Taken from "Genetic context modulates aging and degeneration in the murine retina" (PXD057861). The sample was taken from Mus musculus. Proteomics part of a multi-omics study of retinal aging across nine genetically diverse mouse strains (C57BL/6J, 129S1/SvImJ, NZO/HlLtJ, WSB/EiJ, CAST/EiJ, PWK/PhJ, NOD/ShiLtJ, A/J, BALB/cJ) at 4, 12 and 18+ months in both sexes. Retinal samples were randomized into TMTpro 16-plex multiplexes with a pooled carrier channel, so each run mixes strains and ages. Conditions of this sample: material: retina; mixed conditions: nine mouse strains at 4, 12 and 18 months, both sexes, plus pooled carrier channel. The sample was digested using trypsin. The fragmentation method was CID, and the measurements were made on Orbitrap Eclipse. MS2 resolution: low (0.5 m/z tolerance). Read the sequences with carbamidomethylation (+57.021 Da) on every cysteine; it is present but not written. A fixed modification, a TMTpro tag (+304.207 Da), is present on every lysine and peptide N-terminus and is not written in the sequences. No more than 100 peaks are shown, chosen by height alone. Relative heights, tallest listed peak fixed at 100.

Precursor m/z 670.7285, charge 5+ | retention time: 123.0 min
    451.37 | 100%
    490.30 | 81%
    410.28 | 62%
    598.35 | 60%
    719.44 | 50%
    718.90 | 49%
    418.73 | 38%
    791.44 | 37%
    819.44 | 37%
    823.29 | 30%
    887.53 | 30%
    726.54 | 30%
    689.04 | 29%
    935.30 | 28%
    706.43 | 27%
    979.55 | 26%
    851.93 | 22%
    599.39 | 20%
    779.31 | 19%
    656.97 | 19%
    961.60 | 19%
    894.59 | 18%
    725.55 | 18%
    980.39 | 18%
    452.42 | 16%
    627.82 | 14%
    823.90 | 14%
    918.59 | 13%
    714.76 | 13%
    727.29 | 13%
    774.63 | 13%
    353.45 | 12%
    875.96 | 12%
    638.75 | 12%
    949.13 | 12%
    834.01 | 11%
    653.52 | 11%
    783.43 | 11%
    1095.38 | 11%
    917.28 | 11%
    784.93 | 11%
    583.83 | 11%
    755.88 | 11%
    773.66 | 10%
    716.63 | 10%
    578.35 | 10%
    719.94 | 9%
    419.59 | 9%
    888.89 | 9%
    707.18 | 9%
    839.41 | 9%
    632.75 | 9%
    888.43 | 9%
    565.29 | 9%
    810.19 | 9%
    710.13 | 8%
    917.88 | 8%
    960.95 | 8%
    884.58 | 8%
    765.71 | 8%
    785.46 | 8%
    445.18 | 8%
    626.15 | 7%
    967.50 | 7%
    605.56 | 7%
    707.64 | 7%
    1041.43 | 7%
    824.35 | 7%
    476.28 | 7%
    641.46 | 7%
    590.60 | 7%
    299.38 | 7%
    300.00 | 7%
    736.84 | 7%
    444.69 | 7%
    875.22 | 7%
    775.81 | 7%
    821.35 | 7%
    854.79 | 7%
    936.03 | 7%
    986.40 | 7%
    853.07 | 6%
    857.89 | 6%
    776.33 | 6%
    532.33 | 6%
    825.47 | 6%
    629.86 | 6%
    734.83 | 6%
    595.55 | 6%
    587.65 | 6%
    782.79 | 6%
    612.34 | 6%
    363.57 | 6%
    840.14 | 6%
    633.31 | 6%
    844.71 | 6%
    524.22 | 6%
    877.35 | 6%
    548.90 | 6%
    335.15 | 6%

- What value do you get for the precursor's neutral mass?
  3348.606 Da; that is (m/z − 1.00728) times 5.

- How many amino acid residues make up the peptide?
  24 amino acid residues.

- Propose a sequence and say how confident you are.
  LCQLCPGCGCSSTQPFFGYVGAFK
How sure: near certain, 99%

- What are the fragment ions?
  b4++	410.28
y1	451.37
y1 iso1	452.42
b5++	490.30
b2	578.35
y2	598.35
y2 iso1	599.39
b3	706.43
y10++	718.90
y4	726.54
b4	819.44
b5	979.55
b5 iso1	980.39

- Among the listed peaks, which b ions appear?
  b2, b3, b4 and b5.

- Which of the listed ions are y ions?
  y1, y2, y4 and y10.

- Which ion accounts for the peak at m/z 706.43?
  m/z 706.43 is due to b3, that is, the first 3 residues (LCQ), charge 1+.

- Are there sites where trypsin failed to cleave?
  The peptide contains none.